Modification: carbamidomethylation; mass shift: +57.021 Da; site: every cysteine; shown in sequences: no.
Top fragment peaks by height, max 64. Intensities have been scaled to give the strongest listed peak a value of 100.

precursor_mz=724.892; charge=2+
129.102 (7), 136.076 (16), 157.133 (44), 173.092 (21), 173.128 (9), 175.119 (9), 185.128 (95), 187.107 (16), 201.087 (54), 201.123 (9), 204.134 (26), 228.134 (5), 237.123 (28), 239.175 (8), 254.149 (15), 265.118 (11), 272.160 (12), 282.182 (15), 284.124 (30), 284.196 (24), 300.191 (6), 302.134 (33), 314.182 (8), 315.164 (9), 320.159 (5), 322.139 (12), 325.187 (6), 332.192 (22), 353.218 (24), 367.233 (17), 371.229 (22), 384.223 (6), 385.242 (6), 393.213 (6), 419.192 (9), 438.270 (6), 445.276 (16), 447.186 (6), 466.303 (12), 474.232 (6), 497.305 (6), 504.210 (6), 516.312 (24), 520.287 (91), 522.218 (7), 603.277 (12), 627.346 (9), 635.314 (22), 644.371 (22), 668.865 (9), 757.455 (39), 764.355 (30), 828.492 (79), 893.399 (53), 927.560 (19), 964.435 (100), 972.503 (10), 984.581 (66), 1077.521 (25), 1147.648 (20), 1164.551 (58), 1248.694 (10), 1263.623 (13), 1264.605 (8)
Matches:
1. AETYGVALQALQGK, probability 99%
PTMs: none
Molecular formula: C64H105N17O21
Theoretical neutral mass: 1447.7671 Da
Bond coverage: 11 of 13
Observed mass: 1447.769 Da
Termini: one end was not made by the enzyme
Stretches of unproven order: A1-E2, G13-K14
Ion assignments: 129.102 is y1-H2O, 136.076 is imm(Y), 173.092 is a2, 187.107 is y2-NH3, 201.087 is b2, 204.134 is y2, 228.134 is int GVA, 284.124 is b3-H2O, 284.196 is int VAL, 302.134 is b3, 314.182 is y3-H2O, 315.164 is y3-NH3, 320.159 is int YGV, 322.139 is int TYG, 332.192 is y3, 384.223 is int ALQA, 445.276 is y4, 447.186 is b4-H2O, 504.210 is b5-H2O, 516.312 is y5, 522.218 is b5, 603.277 is b6-H2O, 627.346 is y6-NH3, 644.371 is y6, 757.455 is y7, 828.492 is y8, 927.560 is y9, 984.581 is y10, 1147.648 is y11, 1248.694 is y12

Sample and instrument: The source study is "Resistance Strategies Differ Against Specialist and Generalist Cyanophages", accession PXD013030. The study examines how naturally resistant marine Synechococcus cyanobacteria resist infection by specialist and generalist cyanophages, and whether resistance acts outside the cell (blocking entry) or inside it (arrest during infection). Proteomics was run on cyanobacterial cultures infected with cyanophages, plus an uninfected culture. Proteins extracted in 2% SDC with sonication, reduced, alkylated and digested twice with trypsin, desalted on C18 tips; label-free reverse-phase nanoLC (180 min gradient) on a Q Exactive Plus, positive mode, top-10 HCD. Conditions of this sample: organism: Synechococcus; treatment: cyanophage infection. Proteolysis was carried out with trypsin. Fragmented by HCD.